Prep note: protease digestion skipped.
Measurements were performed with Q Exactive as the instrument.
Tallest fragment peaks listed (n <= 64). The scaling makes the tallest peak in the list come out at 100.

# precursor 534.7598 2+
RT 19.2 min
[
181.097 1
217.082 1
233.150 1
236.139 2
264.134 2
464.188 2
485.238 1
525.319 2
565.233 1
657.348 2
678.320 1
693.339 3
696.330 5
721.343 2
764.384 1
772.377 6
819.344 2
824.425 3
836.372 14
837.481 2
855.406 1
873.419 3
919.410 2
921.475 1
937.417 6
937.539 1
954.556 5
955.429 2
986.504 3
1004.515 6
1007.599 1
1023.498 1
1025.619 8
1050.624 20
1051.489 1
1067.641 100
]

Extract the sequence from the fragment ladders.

A precursor at m/z 534.7598 with charge 2+ means a neutral mass of 1067.505 Da.

We read the y series from the C-terminus, starting from water plus a proton (19.018):
y2 233.150: +214.132 = a gap (could be L/I + T, in either order)
y4 485.238: +252.088 = a gap (could be D + H, in either order)
y6 696.330: +211.092 = a gap (could be N + P, in either order)
y7 824.425: +128.095 = K
y8 921.475: +97.050 = P
End of the y ladder to MH+: 147.04 = M(+15.99)

b ions read from the N-terminal end; the starting point is a proton (1.007):
b 721.343: +720.336 = an unresolved gap
b 836.372: +115.029 = D
b 937.417: +101.045 = T
End of the b ladder to MH+ - H2O: 113.08 = L/I

Across the two ladders, b 721.343 to the complement of y 485.238: 137.06 = H

From these steps alone: M[+15.9949]PK<gap 211.092>HDTL. L = Leu or Ile.

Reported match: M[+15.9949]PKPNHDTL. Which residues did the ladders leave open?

211.092 = PN (calculated 211.096)
Calculated mass 1067.507 Da; observed 1067.505 Da.

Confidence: 0.99
Peak assignments:
b2-64	181.097
y2	233.150
y4	485.238
b6-64	657.348
y6-18	678.320
y6	696.330
b6	721.343
b7-64	772.377
b7-17	819.344
y7	824.425
b7	836.372
b8-64	873.419
b8-18	919.410
y8	921.475
b8	937.417